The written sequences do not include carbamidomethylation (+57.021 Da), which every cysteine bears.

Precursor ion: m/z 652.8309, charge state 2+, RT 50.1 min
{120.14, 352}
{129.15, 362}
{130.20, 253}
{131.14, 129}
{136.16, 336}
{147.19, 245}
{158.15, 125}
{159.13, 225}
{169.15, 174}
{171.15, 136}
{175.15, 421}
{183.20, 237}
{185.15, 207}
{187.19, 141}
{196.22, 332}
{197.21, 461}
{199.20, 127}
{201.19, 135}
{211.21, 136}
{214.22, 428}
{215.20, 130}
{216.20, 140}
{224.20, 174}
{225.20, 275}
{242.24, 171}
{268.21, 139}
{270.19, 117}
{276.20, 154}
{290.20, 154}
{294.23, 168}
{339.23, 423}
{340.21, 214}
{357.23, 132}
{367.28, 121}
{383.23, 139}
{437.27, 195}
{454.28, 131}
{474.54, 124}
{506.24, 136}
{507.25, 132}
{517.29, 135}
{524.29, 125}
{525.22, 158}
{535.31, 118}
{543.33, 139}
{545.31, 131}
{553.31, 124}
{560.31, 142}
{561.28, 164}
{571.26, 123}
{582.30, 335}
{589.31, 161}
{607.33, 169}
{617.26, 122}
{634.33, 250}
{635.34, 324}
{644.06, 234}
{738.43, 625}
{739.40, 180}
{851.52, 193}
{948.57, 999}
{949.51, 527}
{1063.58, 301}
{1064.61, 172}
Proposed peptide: QLDPLGVYEDR, confident, 99%
PTMs: none; Molecular formula: C57H89N15O20; Matched intensity: 47%; Bond coverage: 7 of 10; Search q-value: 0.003; Protein: EF-hand domain-containing protein (Tb11.02.0170, Q386Q3); Position in protein: 430-440; Taxon: Trypanosoma brucei; Order taken from the database: Q1-L2, G6-V7, Y8-E9
Ion assignments:
136.16: imm. Y
158.15: y1-NH3
175.15: y1
214.22: a2
224.20: b2-H2O
225.20: b2-NH3
242.24: b2
290.20: y2
339.23: b3-H2O
357.23: b3
437.27: b4-NH3
454.28: b4
582.30: y4
607.33: b6-NH3
644.06: prec-H2O 2+
738.43: y6
739.40: y6 iso1
851.52: y7
948.57: y8
949.51: y8 iso1
1063.58: y9
1064.61: y9 iso1

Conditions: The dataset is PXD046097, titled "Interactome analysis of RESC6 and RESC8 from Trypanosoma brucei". Taxonomy: Trypanosoma brucei. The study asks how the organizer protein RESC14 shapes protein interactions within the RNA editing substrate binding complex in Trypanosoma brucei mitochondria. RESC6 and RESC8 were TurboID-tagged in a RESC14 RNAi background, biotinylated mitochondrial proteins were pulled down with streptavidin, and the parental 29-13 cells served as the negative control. Experimental condition: strain: procyclic form 29-13; material: mitochondrial extract; extract: streptavidin pulldown of biotinylated proteins; genotype: parental (no TurboID). Digestion enzyme: trypsin. For these measurements the instrument was Orbitrap Fusion Lumos and fragmentation was done by HCD. Low-resolution MS/MS; allow 0.5 m/z on fragment masses.